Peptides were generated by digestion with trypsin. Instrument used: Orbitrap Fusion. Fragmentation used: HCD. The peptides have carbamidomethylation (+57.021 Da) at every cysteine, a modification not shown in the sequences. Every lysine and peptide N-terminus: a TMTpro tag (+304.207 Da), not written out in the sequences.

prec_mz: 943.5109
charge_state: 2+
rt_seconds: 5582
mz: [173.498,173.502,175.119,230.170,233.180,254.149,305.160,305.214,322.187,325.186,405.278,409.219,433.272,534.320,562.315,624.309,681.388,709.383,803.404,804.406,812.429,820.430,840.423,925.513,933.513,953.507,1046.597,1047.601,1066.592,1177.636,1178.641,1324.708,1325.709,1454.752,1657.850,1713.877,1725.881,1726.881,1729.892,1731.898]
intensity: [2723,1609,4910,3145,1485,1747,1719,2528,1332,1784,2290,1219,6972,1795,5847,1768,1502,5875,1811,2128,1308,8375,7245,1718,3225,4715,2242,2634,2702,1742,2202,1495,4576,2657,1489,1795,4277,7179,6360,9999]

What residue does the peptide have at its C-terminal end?
R (arginine).

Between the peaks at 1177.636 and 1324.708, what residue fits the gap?
For a gap of 147.072, the match is phenylalanine (F), with residue mass 147.068.

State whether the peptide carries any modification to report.
Modifications to report: none.

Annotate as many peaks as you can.
175.119	y1
322.187	y2
409.219	y3
624.309	y6
820.430	y8
933.513	y9
1046.597	y10
1177.636	y11
1324.708	y12
433.272	b1
562.315	b2
709.383	b3
840.423	b4
953.507	b5
1066.592	b6
305.160	y2-NH3
803.404	y8-NH3
405.278	a1
534.320	a2
681.388	a3
812.429	a4
925.513	a5
254.149	internal PVG
325.186	internal PVGA
305.214	whole tag
1047.601	y10 M+1
1178.641	y11 M+1

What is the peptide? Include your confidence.
QEFMILPVGASSFR - very high, 99%

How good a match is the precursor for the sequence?
Calculated m/z 943.5119 implies an error of -1.1 ppm.

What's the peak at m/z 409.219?
The peak at m/z 409.219 is assigned to y3, which represents the last 3 residues (SFR), charge 1+.

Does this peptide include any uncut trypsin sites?
No.